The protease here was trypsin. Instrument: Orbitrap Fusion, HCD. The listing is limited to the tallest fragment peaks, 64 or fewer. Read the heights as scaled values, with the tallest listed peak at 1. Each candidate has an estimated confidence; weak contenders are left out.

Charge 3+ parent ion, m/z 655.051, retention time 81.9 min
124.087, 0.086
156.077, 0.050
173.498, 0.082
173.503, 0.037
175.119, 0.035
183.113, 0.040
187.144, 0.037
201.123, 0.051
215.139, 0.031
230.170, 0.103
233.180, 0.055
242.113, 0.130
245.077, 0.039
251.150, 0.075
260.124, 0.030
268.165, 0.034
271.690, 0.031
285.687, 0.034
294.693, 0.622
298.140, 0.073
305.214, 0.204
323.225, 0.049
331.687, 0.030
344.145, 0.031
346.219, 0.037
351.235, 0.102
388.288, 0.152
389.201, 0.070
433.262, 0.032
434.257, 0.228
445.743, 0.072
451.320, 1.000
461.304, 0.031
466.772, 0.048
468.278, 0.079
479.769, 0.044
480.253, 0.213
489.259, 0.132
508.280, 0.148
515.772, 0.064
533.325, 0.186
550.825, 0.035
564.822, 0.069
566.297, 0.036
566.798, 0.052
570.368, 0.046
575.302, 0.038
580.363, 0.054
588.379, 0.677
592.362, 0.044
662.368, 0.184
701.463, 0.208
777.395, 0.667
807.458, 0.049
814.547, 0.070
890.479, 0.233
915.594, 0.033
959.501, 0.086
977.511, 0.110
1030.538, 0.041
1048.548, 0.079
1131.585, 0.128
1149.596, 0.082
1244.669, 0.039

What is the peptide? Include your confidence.
1) (tmtpro)-EVEDLSATLLHK(tmtpro) - 0.99

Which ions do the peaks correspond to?
y1+ at 451.320 | y2+ at 588.379 | y2++ at 294.693 | y3+ at 701.463 | y3++ at 351.235 | y4+ at 814.547 | y5+ at 915.594 | b1+ at 434.257 | b2+ at 533.325 | b3+ at 662.368 | b4+ at 777.395 | b5+ at 890.479 | b6+ at 977.511 | b7+ at 1048.548 | b8+ at 1149.596 | y2-H2O+ at 570.368 | b6-H2O+ at 959.501 | b7-H2O+ at 1030.538 | b8-H2O+ at 1131.585 | b9-H2O+ at 1244.669 | int LS-H2O at 183.113 | int TL-CO at 187.144 | int LS at 201.123 | int TL at 215.139 | int SAT-H2O at 242.113 | int ED at 245.077 | int LH at 251.150 | int SAT at 260.124 | int VED at 344.145 | intact tag at 305.214

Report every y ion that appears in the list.
y1, y2, y3, y4 and y5.